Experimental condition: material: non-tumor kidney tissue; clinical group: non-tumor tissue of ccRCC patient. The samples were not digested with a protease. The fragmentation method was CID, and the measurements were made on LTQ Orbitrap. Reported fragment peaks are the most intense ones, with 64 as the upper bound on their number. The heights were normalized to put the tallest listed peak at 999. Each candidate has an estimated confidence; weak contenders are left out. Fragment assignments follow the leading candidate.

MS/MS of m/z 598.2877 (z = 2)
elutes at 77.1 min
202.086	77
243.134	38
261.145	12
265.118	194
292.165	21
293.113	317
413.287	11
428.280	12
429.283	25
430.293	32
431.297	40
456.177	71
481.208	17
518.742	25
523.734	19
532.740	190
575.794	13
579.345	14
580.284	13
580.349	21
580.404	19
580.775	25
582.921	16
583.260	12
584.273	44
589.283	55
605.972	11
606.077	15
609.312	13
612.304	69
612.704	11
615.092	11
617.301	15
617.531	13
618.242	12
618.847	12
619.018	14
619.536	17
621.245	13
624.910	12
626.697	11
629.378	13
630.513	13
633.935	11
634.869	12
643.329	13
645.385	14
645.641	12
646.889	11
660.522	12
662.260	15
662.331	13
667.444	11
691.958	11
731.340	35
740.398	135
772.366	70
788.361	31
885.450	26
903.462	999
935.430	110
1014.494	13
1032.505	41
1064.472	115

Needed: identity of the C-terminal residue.
L/I, leucine or isoleucine.

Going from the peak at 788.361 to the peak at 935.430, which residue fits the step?
The residue matching the gap of 147.069 is phenylalanine (F), residue mass 147.068.

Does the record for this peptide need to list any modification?
Nope.

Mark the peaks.
261.145 y2, 612.304 y5, 740.398 y6, 903.462 y7, 1032.505 y8, 293.113 b2, 456.177 b3, 584.273 b4, 731.340 b5, 788.361 b6, 935.430 b7, 1064.472 b8, 532.740 b8 2+, 243.134 y2-H2O, 885.450 y7-H2O, 1014.494 y8-H2O, 523.734 b8-H2O 2+, 265.118 a2, 589.283 prec-H2O 2+, 292.165 int. YK, 481.208 int. FGFE

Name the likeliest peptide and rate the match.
{"YEYKFGFEL": 0.99}

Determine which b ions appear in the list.
b2, b3, b4, b5, b6, b7 and b8.

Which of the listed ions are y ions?
y2, y5, y6, y7 and y8.

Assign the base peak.
The signal at m/z 903.462 corresponds to y7, namely the last 7 residues (YKFGFEL), charge 1+.